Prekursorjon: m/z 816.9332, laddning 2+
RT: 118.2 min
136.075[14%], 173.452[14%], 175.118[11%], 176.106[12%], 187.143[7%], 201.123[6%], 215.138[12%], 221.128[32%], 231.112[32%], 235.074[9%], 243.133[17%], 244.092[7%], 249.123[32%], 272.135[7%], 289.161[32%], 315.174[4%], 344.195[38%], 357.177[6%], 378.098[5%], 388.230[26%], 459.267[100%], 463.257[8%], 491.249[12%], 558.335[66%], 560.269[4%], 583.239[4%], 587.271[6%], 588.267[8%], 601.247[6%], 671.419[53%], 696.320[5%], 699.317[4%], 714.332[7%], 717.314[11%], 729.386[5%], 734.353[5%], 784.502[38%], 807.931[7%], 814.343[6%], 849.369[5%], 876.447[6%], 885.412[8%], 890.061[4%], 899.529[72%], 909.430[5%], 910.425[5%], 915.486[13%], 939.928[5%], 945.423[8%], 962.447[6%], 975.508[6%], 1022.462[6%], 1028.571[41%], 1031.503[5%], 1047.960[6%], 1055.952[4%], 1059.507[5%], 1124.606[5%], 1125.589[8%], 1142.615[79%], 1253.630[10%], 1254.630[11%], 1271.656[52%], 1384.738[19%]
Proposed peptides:
1) FTLENEDLLVAVNR (99%)
PTMs: none | Elemental formula: C72H117N19O24 | Calculated monoisotopic mass: 1631.8519 Da | Precursor error: -0.0 ppm | Intensity explained: 81% | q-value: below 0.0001 | Order not fixed by the main ion series: F1-T2
Fragment assignments:
175.118	y_1
289.161	y_2
388.230	y_3
459.267	y_4
558.335	y_5
671.419	y_6
784.502	y_7
899.529	y_8
1028.571	y_9
1142.615	y_10
1271.656	y_11
1384.738	y_12
249.123	b_2
491.249	b_4
849.369	b_7
962.447	b_8
272.135	y_2-NH3
1124.606	y_10-H2O
1125.589	y_10-NH3
1254.630	y_11-NH3
231.112	b_2-H2O
344.195	b_3-H2O
588.267	b_5-NH3
717.314	b_6-NH3
945.423	b_8-NH3
221.128	a_2
463.257	a_4
807.931	parent-H2O 2+
187.143	TL-CO internal
215.138	TL internal
243.133	LE internal
244.092	EN internal
357.177	LEN internal

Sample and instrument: Recorded for this sample: material: cell lysate; treatment: vehicle (DMSO); time: 4 h. Protease: trypsin. Run on Orbitrap Fusion.